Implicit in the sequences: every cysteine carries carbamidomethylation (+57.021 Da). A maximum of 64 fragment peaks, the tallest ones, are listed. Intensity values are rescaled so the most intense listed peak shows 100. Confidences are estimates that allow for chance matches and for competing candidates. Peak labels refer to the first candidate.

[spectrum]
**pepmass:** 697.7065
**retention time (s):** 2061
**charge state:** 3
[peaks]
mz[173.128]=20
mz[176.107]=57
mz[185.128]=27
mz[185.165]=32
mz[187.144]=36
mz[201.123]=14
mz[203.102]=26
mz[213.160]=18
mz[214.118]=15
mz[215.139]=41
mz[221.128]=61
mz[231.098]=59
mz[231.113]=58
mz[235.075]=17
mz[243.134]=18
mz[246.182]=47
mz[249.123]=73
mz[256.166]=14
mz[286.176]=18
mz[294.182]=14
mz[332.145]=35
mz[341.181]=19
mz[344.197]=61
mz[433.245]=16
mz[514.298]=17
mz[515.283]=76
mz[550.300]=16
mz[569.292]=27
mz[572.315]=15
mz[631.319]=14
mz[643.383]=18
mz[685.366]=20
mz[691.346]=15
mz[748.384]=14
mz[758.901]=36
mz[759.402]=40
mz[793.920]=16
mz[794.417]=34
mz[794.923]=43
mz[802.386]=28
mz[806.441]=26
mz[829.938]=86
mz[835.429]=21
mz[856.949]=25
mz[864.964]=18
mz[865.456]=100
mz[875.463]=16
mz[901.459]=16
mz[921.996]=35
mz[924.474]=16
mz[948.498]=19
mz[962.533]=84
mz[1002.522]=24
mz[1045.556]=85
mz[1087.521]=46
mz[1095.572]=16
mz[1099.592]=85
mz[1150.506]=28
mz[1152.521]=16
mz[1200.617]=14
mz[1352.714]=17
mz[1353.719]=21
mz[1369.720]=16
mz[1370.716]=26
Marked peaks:
y2+ +VK 246.182
y5+ +PGN(+0.98) 515.283
y6+ +K 643.383
y7+ +Y 806.441
y9+ +GV 962.533
y10+ +H 1099.592
y10++ 550.300
y13+ +GNV 1369.720
y13++ 685.366
y14++ +F 758.901
y15++ +A 794.417
y16++ +A 829.938
y17++ +A 865.456
y18++ +I 921.996
b2+ +FT 249.123
b4+ +IA 433.245
b2-H2O+ 231.113
b3-H2O+ 344.197
b17-H2O++ 856.949
a2+ 221.128
int IA 185.128
int TI-CO 187.144
int NV 214.118
int TI 215.139
int IAA 256.166
int TIA 286.176
y14++ M+1 759.402
y15++ M+1 794.923
y13+ M+1 1370.716
Best hit: FTIAAAFGNVHGVYKPGN(+0.98)VK
Chance of being right: 95%
Alternatives: -
Modified residues: deamidation on N18; Chemical formula: C98H147N25O26; Calculated mass: 2090.0949 Da; Precursor mass error: +1.3 ppm; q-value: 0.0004; Taxon: Flavobacterium johnsoniae; Measured neutral mass: 2090.098 Da; Residues whose order the peaks leave open: F1-T2, G8-V10, G12-V13, P16-N18, V19-K20

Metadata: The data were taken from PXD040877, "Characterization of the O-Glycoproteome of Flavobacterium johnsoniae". Material from Flavobacterium johnsoniae UW101 was analysed. Recorded for this sample: strain: UW101; extract: SDS-PAGE gel bands, trypsin digest. enzyme=trypsin. Source instrument: Orbitrap Fusion Lumos.